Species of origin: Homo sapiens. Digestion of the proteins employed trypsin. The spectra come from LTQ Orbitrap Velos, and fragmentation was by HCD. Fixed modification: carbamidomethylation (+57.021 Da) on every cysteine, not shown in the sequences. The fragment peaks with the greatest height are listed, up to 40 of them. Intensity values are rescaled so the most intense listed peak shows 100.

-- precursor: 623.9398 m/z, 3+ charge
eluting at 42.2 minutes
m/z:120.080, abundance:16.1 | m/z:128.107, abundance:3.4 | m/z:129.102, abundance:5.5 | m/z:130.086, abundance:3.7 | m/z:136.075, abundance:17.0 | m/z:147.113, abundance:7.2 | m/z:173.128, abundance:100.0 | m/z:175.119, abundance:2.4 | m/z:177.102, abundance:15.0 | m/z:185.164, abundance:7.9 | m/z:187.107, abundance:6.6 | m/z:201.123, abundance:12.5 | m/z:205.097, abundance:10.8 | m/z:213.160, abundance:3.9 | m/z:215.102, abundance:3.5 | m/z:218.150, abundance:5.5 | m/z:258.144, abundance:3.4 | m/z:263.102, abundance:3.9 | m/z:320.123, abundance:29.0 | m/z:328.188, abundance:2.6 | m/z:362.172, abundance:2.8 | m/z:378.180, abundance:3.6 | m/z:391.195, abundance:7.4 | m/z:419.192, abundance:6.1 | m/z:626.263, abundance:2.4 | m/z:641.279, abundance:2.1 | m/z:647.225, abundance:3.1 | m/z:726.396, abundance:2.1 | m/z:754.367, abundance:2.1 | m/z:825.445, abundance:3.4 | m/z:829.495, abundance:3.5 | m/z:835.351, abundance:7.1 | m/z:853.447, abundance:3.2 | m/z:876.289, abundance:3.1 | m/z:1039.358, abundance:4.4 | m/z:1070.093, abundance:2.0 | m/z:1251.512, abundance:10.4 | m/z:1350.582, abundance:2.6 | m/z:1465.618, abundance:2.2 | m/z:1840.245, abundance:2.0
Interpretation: SLGFDVIVYNDCSCAK plus a sodium ion in place of a proton (+21.982 Da), site not determined - fairly high
Protein: Caspase-7 (CASP7, P55210)
Taxon: Homo sapiens
Matched peaks: 120.080 (Imm-F); 129.102 (y(1)-H2O); 130.086 (y(1)-NH3); 136.075 (Imm-Y); 147.113 (y(1)); 173.128 (a(2)); 177.102 (int GF-CO); 185.164 (int VI-CO); 187.107 (int DV-CO); 201.123 (b(2)); 205.097 (int GF); 213.160 (int VI); 215.102 (int DV); 218.150 (y(2)); 258.144 (b(3)); 263.102 (int FD); 320.123 (int GFD); 328.188 (int DVI); 362.172 (int FDV); 378.180 (y(3)); 419.192 (int GFDV); 626.263 (y(10)++); 835.351 (y(14)++); 876.289 (y(7)); 1039.358 (y(8)); 1251.512 (y(10)); 1350.582 (y(11)); 1465.618 (y(12))